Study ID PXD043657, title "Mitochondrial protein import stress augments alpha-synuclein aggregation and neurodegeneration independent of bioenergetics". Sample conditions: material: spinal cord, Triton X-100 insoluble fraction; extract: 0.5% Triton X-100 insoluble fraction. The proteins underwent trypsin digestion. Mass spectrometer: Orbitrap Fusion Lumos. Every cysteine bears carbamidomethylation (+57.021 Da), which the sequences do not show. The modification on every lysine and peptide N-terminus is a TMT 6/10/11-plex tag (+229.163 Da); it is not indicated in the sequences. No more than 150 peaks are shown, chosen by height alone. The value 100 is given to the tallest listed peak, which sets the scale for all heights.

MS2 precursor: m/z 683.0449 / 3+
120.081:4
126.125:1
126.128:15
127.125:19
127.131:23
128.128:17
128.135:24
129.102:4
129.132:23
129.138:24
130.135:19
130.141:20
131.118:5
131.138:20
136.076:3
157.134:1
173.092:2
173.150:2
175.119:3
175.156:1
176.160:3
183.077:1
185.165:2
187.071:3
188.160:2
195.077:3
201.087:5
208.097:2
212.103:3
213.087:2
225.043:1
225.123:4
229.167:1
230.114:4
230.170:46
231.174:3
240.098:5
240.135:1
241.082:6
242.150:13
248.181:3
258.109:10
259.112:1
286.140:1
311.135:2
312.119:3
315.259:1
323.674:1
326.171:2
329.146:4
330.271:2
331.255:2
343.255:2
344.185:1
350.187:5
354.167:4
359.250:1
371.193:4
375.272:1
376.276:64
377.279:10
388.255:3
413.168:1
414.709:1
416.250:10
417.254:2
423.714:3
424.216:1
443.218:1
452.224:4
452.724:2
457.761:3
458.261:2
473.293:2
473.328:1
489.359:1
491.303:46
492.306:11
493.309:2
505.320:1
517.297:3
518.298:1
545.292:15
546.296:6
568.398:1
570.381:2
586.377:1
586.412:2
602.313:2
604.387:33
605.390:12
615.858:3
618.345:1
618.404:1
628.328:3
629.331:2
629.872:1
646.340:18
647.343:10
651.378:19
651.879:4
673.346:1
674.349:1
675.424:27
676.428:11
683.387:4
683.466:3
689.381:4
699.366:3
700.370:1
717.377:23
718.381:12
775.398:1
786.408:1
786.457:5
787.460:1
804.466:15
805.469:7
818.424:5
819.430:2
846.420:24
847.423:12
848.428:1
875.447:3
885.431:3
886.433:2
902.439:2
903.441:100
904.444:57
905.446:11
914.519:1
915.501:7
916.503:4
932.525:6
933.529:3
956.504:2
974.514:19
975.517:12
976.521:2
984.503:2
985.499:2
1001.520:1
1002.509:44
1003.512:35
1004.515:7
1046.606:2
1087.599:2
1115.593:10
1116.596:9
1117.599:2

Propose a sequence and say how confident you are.
WETAEGVLQEALDK (0.99)

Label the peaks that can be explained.
126.125 (tag reporter), 126.128 (tag reporter), 127.125 (tag reporter), 127.131 (tag reporter), 128.128 (tag reporter), 128.135 (tag reporter), 129.132 (tag reporter), 129.138 (tag reporter), 130.135 (tag reporter), 130.141 (tag reporter), 131.138 (tag reporter), 173.092 (int TA), 183.077 (int AE-H2O), 187.071 (int EG), 201.087 (int AE), 230.114 (int QE-CO), 230.170 (intact tag), 231.174 (intact tag isotope), 240.098 (int QE-H2O), 242.150 (int LQ), 258.109 (int QE), 259.112 (int QE isotope), 286.140 (int EGV), 311.135 (int QEA-H2O), 329.146 (int QEA), 359.250 (y1-NH3), 371.193 (int LQE), 376.276 (y1), 377.279 (y1 isotope), 388.255 (a1), 416.250 (b1), 417.254 (b1 isotope), 457.761 (y6-H2O++), 458.261 (y6-H2O++ isotope), 473.293 (y2-H2O), 491.303 (y2), 492.306 (y2 isotope), 493.309 (y2 2nd isotope), 517.297 (a2), 518.298 (a2 isotope), 545.292 (b2), 546.296 (b2 isotope), 586.377 (y3-H2O), 604.387 (y3), 605.390 (y3 isotope), 618.345 (a3), 628.328 (b3-H2O), 629.331 (b3-H2O isotope), 646.340 (b3), 647.343 (b3 isotope), 675.424 (y4), 676.428 (y4 isotope), 689.381 (a4), 699.366 (b4-H2O), 700.370 (b4-H2O isotope), 717.377 (b4), 718.381 (b4 isotope), 786.457 (y5-H2O), 787.460 (y5-H2O isotope), 804.466 (y5), 805.469 (y5 isotope), 818.424 (a5), 819.430 (a5 isotope), 846.420 (b5), 847.423 (b5 isotope), 848.428 (b5 2nd isotope), 875.447 (a6), 885.431 (b6-H2O), 886.433 (b6-H2O isotope), 903.441 (b6), 904.444 (b6 isotope), 905.446 (b6 2nd isotope), 914.519 (y6-H2O), 915.501 (y6-NH3), 916.503 (y6-NH3 isotope), 932.525 (y6), 933.529 (y6 isotope), 974.514 (a7), 975.517 (a7 isotope), 976.521 (a7 2nd isotope), 984.503 (b7-H2O), 985.499 (b7-H2O isotope), 1002.509 (b7), 1003.512 (b7 isotope), 1004.515 (b7 2nd isotope), 1087.599 (a8), 1115.593 (b8), 1116.596 (b8 isotope), 1117.599 (b8 2nd isotope)

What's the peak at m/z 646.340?
m/z 646.340 corresponds to b3, i.e. the first 3 residues (WET), charge 1+.

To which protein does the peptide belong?
Coatomer subunit epsilon (Cope, O89079), residues 232 to 245.

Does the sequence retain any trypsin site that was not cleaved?
Missed sites: 0.

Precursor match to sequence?
By calculation the m/z is 683.0419, which means an error of +4.4 ppm.